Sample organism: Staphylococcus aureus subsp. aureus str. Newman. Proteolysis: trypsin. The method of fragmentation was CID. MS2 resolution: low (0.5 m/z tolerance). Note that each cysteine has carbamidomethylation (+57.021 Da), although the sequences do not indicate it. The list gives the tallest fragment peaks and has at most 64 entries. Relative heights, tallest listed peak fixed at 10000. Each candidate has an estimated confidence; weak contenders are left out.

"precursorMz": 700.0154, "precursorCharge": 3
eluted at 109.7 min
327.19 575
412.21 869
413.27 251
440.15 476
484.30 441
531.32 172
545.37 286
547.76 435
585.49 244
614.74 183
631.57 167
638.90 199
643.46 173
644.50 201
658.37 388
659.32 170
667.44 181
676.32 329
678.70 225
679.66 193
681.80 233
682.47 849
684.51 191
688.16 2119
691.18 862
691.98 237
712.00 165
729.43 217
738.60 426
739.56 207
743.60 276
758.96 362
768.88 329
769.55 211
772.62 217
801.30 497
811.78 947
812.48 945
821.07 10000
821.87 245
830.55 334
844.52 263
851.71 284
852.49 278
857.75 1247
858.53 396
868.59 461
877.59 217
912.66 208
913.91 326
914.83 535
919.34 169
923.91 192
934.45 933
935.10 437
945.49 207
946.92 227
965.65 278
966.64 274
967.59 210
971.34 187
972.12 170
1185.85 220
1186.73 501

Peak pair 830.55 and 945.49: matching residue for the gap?
The gap amounts to 114.94; the matching residue is aspartate (D) at residue mass 115.03.

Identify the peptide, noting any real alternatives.
ETGGLPDAEK(+8)FDTAINEFK(+8) 99%

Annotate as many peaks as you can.
m/z 545.37: y4
m/z 658.37: y5
m/z 729.43: y6
m/z 830.55: y7
m/z 945.49: y8
m/z 772.62: y13++
m/z 821.07: y14++
m/z 877.59: y15++
m/z 934.45: y17++
m/z 811.78: y14-H2O++
m/z 327.19: b4-H2O
m/z 812.48: y7-H2O or y14-NH3++
m/z 659.32: y5 13C

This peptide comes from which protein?
ATP synthase subunit alpha (atpA, A6QIU9), residues 477 to 495.

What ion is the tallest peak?
The m/z 821.07 peak is y14++, meaning the last 14 residues (PDAEKFDTAINEFK), charge 2+.

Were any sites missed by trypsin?
The peptide contains none.